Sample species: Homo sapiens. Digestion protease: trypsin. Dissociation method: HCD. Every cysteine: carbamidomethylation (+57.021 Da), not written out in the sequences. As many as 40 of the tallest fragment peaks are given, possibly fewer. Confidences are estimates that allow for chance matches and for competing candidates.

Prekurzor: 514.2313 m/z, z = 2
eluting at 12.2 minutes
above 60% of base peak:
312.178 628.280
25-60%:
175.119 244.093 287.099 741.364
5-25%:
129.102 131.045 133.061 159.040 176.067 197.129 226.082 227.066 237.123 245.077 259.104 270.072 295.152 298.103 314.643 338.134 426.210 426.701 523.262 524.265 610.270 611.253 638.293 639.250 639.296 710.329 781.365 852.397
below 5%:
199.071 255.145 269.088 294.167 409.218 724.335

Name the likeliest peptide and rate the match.
[Carbamyl]-DQINSDHR
How sure: very strong
Could also be: none in contention

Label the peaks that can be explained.
312.178  y2
628.280  y5
287.099  b2
175.119  y1
741.364  y6
159.040  b1
611.253  y5-NH3
131.045  a1
270.072  b2-NH3
426.701  y7-NH3^2+
426.210  y7-H2O^2+
610.270  y5-H2O
852.397  y7-NH3
295.152  y2-NH3
259.104  a2
314.643  y5^2+
724.335  y6-NH3
269.088  b2-H2O
294.167  y2-H2O

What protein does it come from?
Splicing factor 3A subunit 3 (SF3A3, Q12874), residues 35 to 42.

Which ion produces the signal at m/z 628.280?
m/z 628.280 is labelled y5, which refers to the last 5 residues (NSDHR), charge 1+.